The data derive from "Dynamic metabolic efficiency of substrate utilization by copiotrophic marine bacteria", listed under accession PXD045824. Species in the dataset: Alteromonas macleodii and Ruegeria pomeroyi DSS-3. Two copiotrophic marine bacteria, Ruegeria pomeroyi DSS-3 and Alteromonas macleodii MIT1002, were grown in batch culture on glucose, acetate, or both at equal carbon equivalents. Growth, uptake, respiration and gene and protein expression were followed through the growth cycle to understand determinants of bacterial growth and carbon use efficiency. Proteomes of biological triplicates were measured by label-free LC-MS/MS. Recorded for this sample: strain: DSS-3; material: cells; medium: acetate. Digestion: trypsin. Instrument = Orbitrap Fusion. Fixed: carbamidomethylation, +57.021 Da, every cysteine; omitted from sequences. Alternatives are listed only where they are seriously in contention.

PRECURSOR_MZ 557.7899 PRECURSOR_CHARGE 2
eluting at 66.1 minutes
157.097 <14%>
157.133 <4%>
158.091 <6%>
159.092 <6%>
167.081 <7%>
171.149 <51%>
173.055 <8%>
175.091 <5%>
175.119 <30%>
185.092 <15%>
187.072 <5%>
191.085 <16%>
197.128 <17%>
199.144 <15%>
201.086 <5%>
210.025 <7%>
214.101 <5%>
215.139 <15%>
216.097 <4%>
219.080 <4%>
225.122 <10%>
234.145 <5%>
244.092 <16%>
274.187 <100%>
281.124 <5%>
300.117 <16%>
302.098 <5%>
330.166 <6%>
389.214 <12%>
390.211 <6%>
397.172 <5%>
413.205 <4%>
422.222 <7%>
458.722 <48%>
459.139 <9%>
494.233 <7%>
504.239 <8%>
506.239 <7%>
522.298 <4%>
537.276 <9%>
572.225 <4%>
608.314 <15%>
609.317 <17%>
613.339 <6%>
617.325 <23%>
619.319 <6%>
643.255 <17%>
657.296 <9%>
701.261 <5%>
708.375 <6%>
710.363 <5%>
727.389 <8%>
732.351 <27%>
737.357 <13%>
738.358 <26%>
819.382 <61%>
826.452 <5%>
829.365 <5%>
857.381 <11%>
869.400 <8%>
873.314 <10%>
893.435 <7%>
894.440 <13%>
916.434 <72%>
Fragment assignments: 157.097 -> internal PS-CO, 158.091 -> y1-NH3, 167.081 -> internal PS-H2O, 171.149 -> a2, 175.119 -> y1, 185.092 -> internal PS, 197.128 -> internal VP, 199.144 -> b2, 274.187 -> y2, 300.117 -> internal PSD, 389.214 -> y3, 413.205 -> internal PSDL, 458.722 -> y8^2, 504.239 -> y4, 617.325 -> y5, 643.255 -> internal PSDLDD, 732.351 -> y6, 819.382 -> y7, 916.434 -> y8
Sequence: VVPSDLDDVR - firm
Calculated mass: 1113.5666 Da
Error: -1.2 ppm
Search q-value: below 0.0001
Residues the ladder does not order: none